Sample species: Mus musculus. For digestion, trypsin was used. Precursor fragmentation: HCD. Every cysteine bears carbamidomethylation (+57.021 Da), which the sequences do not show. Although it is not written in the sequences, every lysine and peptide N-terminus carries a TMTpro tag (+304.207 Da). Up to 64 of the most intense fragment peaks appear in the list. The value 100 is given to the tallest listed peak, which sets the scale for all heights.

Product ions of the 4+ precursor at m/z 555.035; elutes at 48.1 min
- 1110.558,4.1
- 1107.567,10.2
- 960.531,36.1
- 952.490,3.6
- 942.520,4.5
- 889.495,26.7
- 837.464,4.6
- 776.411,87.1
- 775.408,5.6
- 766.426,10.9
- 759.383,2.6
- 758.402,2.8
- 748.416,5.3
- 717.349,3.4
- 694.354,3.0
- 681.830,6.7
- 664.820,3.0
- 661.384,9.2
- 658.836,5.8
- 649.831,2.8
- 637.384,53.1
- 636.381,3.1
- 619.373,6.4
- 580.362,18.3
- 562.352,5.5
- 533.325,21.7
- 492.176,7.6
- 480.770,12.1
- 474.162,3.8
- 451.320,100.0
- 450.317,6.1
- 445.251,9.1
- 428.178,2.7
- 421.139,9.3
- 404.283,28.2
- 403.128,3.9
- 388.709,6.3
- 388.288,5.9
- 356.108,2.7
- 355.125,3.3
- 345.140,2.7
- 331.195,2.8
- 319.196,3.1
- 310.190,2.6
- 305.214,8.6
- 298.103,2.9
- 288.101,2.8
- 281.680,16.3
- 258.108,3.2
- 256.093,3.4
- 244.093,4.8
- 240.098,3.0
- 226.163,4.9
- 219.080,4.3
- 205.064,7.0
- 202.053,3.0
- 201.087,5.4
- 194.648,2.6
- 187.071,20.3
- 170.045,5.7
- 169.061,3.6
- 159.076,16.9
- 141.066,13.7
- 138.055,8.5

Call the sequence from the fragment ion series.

The precursor's neutral mass is 2216.111 Da, given m/z 555.035 and charge 4+.

The y ions, taken from the C-terminus, build up from water plus a proton (19.018):
y1 451.320: +432.302 = K(+304.21)
y2 580.362: +129.042 = E
y3 637.384: +57.022 = G
y4 766.426: +129.042 = E
y5 837.464: +71.038 = A
y6 952.490: +115.026 = D
y8 1110.558: +158.068 = possibly A + S, or G + T
Subtract the last y ion from the whole peptide (MH+): 1106.56 = an unassigned stretch

b-ion series, N-terminus onward, starting at 1.007 (a proton):
b1 404.283: +403.276 = V with the terminal +304.21
b2 533.325: +129.042 = E
b3 661.384: +128.059 = Q
b4 776.411: +115.027 = D
b5 889.495: +113.084 = L/I
b6 960.531: +71.036 = A
b7 1107.567: +147.036 = M(+15.99)

What the steps support is VEQDLAM[Oxidation][gap 158.068]DAEGEK; they leave the rest open. Each L may be isoleucine.

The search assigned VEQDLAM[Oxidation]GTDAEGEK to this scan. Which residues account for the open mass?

- GT: calculated 158.069, observed 158.068
The peptide's calculated mass is 2216.113 Da.

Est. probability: 99%
Interpreted peaks:
451.320,y1
776.411,b4
637.384,y3
960.531,b6
404.283,b1
889.495,b5
533.325,b2
187.071,int. DA
580.362,y2
159.076,int. GT
281.680,y2-H2O²⁺
141.066,int. GT-H2O
766.426,y4
1107.567,b7
421.139,int. M[Oxidation]GTD
661.384,b3
305.214,whole tag
205.064,int. M[Oxidation]G
619.373,y3-H2O
562.352,y2-H2O
201.087,int. AE
748.416,y4-H2O
226.163,y1²⁺
244.093,int. QD
837.464,y5
942.520,b6-H2O
219.080,int. AM[Oxidation]
1110.558,y8
952.490,y6
258.108,int. EQ
319.196,y3²⁺
664.820,y10²⁺
240.098,int. EQ-H2O
758.402,b4-H2O
345.140,int. GTDA
310.190,y3-H2O²⁺
759.383,b4-NH3